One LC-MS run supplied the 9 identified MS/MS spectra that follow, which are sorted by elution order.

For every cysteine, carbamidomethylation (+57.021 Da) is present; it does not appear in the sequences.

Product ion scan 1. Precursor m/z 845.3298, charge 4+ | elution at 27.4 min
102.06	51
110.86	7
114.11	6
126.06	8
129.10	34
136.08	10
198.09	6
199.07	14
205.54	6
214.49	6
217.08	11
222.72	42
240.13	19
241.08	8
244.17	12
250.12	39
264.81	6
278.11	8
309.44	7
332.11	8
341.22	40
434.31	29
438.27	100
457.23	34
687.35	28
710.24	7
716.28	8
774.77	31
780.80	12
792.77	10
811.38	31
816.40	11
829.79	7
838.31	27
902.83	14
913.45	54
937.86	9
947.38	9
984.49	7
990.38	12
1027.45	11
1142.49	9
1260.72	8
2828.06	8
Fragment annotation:
- y(2) +PK, 244.17
- y(3) +P, 341.22
- y(4) +P, 438.27
- y(7) +DEE, 811.38
- y(9) +SE, 1027.45
- y(10) +D, 1142.49
- b(12)++, 716.28
- b(13)++ +E, 780.80
- b(14)++ +D, 838.31
- b(15)++ +E, 902.83
- y(1)-H2O, 129.10
- b(2)-H2O, 240.13
- DES internal, 332.11
- immonium E, 102.06
Peptide: KEPDDSRDEDEDEDESSEEDSEDEEPPPK
ID confidence: very likely, 90%
Formula: C132H196N34O70
Monoisotopic mass: 3377.2822 Da
Intensity explained: 45%
Protein's organism: Homo sapiens

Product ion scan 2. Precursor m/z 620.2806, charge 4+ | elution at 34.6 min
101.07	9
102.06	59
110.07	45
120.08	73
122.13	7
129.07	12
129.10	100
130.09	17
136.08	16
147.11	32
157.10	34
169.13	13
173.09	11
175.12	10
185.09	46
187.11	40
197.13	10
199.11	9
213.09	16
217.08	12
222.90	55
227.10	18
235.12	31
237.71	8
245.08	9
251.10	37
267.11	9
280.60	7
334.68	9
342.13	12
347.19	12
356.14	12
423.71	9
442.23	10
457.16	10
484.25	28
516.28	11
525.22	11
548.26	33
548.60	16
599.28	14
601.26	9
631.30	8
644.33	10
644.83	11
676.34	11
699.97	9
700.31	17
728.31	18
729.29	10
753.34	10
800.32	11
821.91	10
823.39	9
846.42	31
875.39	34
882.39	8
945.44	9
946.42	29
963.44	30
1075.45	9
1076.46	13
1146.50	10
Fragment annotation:
- y(1) +K, 147.11
- y(3) +AE, 347.19
- y(4) +H, 484.25
- y(5) +N[Deamidated], 599.28
- y(6) +E, 728.31
- y(7) +F, 875.39
- y(8) +A, 946.42
- y(9) +E, 1075.45
- y(10) +A, 1146.50
- y(18)+++, 699.97
- b(2) +VP, 197.13
- y(1)-H2O, 129.10
- y(1)-NH3, 130.09
- y(6)-NH3++, 356.14
- a(2), 169.13
- PDE internal, 342.13
- TKPD internal, 442.23
- PDED internal, 457.16
- immonium E, 102.06
- immonium H, 110.07
- immonium F, 120.08
- y(18)+++ iso1, 700.31
Peptide: VPSPHETKPDEDAEAFEN[Deamidated]HAEK
ID confidence: near certain, 99%
Formula: C106H156N28O41
Monoisotopic mass: 2477.0983 Da
Intensity explained: 46%
Protein's organism: Homo sapiens

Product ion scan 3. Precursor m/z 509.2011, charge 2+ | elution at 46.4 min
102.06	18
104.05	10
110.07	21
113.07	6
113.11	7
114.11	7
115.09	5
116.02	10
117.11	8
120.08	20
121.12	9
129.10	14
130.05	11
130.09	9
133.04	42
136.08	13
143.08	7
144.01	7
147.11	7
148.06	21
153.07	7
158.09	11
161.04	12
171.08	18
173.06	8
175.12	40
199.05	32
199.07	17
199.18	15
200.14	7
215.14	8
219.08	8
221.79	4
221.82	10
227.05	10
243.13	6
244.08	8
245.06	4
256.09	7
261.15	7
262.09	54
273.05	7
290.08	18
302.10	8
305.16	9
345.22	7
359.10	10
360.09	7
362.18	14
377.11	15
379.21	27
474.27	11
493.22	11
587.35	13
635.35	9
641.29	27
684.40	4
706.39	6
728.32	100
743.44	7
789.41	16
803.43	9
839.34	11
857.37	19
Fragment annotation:
- y(1) +R, 175.12
- y(3) +GF, 379.21
- y(5) +MM, 641.29
- y(6) +S, 728.32
- y(7) +E, 857.37
- b(2) +CE, 290.08
- b(3) +S, 377.11
- y(1)-NH3, 158.09
- y(2)-NH3, 305.16
- y(3)-NH3, 362.18
- y(4)-NH3, 493.22
- b(3)-H2O, 359.10
- a(1), 133.04
- a(2), 262.09
- SM internal, 219.08
- immonium E, 102.06
- immonium M, 104.05
- immonium F, 120.08
Peptide: CESMMGFR
ID confidence: near certain, 99%
Formula: C40H64N12O13S3
Monoisotopic mass: 1016.3878 Da
Intensity explained: 50%
Protein's organism: Homo sapiens

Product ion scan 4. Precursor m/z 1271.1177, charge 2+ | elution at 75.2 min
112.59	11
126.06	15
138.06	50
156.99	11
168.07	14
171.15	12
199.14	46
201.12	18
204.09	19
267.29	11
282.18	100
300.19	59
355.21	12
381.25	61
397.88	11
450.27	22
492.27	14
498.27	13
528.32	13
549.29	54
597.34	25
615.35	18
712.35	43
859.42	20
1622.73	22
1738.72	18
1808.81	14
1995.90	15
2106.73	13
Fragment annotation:
- y(3) +HAK, 355.21
- y(4) +H, 492.27
- y(5) +G, 549.29
- y(6) +Y, 712.35
- y(7) +F, 859.42
- y(14), 1622.73
- y(16) +AD, 1808.81
- b(2) +VV, 199.14
- b(3) +T, 300.19
- y(2)-NH3, 201.12
- b(3)-H2O, 282.18
- b(4)-H2O, 381.25
- b(5)-H2O, 528.32
- b(6)-H2O, 615.35
- a(2), 171.15
Peptide: VVTVFSVADGYSENNVFYGHHAK selected as M+1
ID confidence: very likely, 90%
Formula: C116H166N30O35
Monoisotopic mass: 2539.2132 Da
Intensity explained: 67%
Protein's organism: Homo sapiens

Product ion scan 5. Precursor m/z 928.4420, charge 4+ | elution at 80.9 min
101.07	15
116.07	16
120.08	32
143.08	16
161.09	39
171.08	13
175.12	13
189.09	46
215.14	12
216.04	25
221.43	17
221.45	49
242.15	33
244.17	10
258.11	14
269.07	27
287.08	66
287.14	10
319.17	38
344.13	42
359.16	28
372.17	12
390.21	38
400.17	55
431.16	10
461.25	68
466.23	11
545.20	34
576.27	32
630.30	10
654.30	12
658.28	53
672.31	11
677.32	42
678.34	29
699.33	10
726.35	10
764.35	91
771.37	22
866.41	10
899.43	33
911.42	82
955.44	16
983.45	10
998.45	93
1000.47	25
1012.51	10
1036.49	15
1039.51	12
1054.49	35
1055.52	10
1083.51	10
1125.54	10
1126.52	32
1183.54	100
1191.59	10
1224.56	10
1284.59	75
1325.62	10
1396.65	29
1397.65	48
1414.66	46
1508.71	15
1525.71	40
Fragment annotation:
- y(1) +R, 175.12
- y(3) +GS, 319.17
- y(4) +A, 390.21
- y(5) +A, 461.25
- y(6) +D, 576.27
- y(7) +T, 677.32
- y(8) +S, 764.35
- y(9) +F, 911.42
- y(10) +S, 998.45
- y(11) +Q, 1126.52
- y(12) +G, 1183.54
- y(13) +T, 1284.59
- y(14) +L, 1397.65
- y(14)++, 699.33
- y(15) +Q, 1525.71
- b(2) +ST, 189.09
- b(9), 955.44
- b(10) +V, 1054.49
- b(13)++ +STT, 672.31
- b(14) +A, 1414.66
- b(20)++, 1036.49
- y(15)-NH3, 1508.71
- b(2)-H2O, 171.08
- b(3)-H2O, 258.11
- b(4)-H2O, 359.16
- b(12)-H2O, 1224.56
- b(13)-H2O, 1325.62
- b(14)-H2O, 1396.65
- a(2), 161.09
- AA internal, 143.08
- LT internal, 215.14
- IQ internal, 242.15
- TGQ internal, 287.14
- PMD internal, 344.13
- PMDS internal, 431.16
- PMDSN internal, 545.20
- PMDSNL internal, 658.28
- PNVHMV internal, 678.34
- immonium Q, 101.07
- immonium F, 120.08
Peptide: STSTPNVHMVSTTAPMDSNLIQLTGQSFSTDAAGSR selected as M+1
ID confidence: very likely, 90%
Formula: C153H249N45O58S2
Monoisotopic mass: 3708.7360 Da
Intensity explained: 75%
Protein's organism: Homo sapiens

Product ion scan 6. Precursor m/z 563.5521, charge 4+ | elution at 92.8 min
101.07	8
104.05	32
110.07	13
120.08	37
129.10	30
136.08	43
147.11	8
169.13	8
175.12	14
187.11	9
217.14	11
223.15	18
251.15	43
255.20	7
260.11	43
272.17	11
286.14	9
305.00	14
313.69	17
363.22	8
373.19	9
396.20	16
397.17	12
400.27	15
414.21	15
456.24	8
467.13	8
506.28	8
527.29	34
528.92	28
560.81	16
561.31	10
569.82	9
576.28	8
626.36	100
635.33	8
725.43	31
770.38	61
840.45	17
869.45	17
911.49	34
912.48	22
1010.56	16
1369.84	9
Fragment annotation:
- y(1) +R, 175.12
- y(2) +P, 272.17
- y(3) +K, 400.27
- y(5) +PE, 626.36
- y(5)++, 313.69
- y(6) +V, 725.43
- y(6)++, 363.22
- y(7) +D, 840.45
- y(8) +A, 911.49
- y(8)++, 456.24
- y(9) +V, 1010.56
- y(10)++ +Q, 569.82
- y(11)++ +M, 635.33
- b(2) +HL, 251.15
- b(3) +Y, 414.21
- b(4) +L, 527.29
- b(6) +QD, 770.38
- b(7) +V, 869.45
- y(10)-H2O++, 560.81
- y(10)-NH3++, 561.31
- b(3)-H2O, 396.20
- a(2), 223.15
- MQ internal, 260.11
- VAD internal, 286.14
- immonium Q, 101.07
- immonium M, 104.05
- immonium H, 110.07
- immonium Y, 136.08
Peptide: HLYLQDVIMQVADVPEKPR
ID confidence: near certain, 99%
Formula: C101H163N27O29S
Monoisotopic mass: 2250.1831 Da
Intensity explained: 75%
Protein's organism: Homo sapiens

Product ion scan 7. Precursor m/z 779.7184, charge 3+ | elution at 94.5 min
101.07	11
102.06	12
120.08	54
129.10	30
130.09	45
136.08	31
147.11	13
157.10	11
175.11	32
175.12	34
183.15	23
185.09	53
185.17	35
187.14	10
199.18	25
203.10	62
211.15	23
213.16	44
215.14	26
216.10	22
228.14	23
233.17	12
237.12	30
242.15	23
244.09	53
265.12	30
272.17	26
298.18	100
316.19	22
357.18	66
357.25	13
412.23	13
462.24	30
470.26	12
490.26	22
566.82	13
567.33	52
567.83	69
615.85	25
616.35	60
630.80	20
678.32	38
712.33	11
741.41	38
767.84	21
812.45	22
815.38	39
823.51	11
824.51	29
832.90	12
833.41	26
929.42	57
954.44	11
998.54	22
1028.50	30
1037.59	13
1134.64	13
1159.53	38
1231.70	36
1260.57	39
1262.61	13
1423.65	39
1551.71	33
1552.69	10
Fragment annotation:
- y(1) +R, 175.12
- y(4) +SID, 490.26
- y(6) +GM, 678.32
- y(7) +H, 815.38
- y(8) +N, 929.42
- y(9) +V, 1028.50
- y(10) +M, 1159.53
- y(11)++ +T, 630.80
- y(12) +Y, 1423.65
- y(12)++, 712.33
- y(13) +Q, 1551.71
- y(14)++ +I, 832.90
- y(16)++ +NE, 954.44
- b(2) +TT, 203.10
- b(3) +I, 316.19
- y(4)-NH3++, 237.12
- y(13)-NH3++, 767.84
- b(2)-H2O, 185.09
- b(3)-H2O, 298.18
- a(2), 175.11
- TI-CO internal, 187.14
- TI internal, 215.14
- NE-CO internal, 216.10
- IN internal, 228.14
- IQ internal, 242.15
- NE internal, 244.09
- YT internal, 265.12
- INE internal, 357.18
- IINE internal, 470.26
- immonium Q, 101.07
- immonium E, 102.06
- immonium Y, 136.08
- y(14)++ iso1, 833.41
Peptide: TTIINEIQYTMVNHGMSIDR selected as M+1
ID confidence: very likely, 90%
Formula: C99H162N28O33S2
Monoisotopic mass: 2335.1301 Da
Intensity explained: 55%
Protein's organism: Homo sapiens

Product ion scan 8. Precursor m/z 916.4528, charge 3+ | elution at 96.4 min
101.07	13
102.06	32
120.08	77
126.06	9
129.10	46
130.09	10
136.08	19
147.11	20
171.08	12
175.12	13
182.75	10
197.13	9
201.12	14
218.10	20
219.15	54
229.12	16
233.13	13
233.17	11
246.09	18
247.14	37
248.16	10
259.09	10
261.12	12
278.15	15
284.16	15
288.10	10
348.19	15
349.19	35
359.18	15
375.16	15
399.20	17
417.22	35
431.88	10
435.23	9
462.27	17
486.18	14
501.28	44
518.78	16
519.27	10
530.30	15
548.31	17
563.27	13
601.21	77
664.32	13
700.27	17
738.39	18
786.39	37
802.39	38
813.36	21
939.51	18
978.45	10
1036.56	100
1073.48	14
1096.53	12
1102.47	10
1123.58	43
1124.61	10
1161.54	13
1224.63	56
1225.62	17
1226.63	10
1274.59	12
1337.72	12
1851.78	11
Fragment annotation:
- y(1) +K, 147.11
- y(2) +M, 278.15
- y(3) +A, 349.19
- y(4) +L, 462.27
- y(8), 939.51
- y(9) +P, 1036.56
- y(9)++, 518.78
- y(10) +S, 1123.58
- y(11) +T, 1224.63
- y(12) +I, 1337.72
- b(2) +FV, 247.14
- b(3) +T, 348.19
- b(4) +S, 435.23
- b(5) +I, 548.31
- y(1)-H2O, 129.10
- y(1)-NH3, 130.09
- y(2)-NH3, 261.12
- b(4)-H2O, 417.22
- b(5)-H2O, 530.30
- a(2), 219.15
- VT internal, 201.12
- PYN internal, 375.16
- PSGED internal, 486.18
- PSGEDD internal, 601.21
- immonium E, 102.06
- immonium F, 120.08
- immonium Y, 136.08
Peptide: FVTSIYPSGEDDVITSPYNSILAMK
ID confidence: near certain, 99%
Formula: C124H191N27O41S
Monoisotopic mass: 2746.3411 Da
Intensity explained: 60%
Protein's organism: Homo sapiens

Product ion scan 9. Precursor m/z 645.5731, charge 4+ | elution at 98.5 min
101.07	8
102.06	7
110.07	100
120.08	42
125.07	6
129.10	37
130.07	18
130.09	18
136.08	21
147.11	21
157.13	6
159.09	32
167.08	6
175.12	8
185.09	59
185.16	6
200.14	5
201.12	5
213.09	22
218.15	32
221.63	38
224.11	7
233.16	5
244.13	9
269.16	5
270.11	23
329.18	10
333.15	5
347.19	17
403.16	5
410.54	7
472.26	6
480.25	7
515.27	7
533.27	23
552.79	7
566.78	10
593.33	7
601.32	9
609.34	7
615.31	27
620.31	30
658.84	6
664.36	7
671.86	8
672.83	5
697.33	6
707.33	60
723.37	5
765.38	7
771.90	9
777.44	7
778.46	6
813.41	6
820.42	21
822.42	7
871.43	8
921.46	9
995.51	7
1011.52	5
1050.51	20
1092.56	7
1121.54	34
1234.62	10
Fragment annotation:
- y(1) +K, 147.11
- y(2) +A, 218.15
- y(3) +E, 347.19
- y(4) +W, 533.27
- y(5) +S, 620.31
- y(6) +S, 707.33
- y(7) +L, 820.42
- y(8) +T, 921.46
- y(9) +E, 1050.51
- y(10) +A, 1121.54
- y(11) +L, 1234.62
- b(2) +DP, 213.09
- b(3) +G, 270.11
- b(12)++, 672.83
- y(1)-H2O, 129.10
- y(1)-NH3, 130.09
- y(2)-H2O, 200.14
- y(2)-NH3, 201.12
- y(3)-H2O, 329.18
- y(4)-H2O, 515.27
- b(16)-NH3++, 871.43
- a(2), 185.09
- SWE internal, 403.16
- immonium Q, 101.07
- immonium E, 102.06
- immonium H, 110.07
- immonium F, 120.08
- immonium W, 159.09
Peptide: DPGLQHGQLFNHLAETLSSWEAK selected as M+1
ID confidence: very likely, 90%
Formula: C115H172N32O36
Monoisotopic mass: 2577.2612 Da
Intensity explained: 68%
Protein's organism: Homo sapiens

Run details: Organism: Homo sapiens. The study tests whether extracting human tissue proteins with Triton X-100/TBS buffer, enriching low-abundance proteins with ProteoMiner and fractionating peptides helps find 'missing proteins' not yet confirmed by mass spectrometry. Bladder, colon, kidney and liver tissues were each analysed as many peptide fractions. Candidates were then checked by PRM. The proteins were cleaved with trypsin. Which fragmentation method? HCD.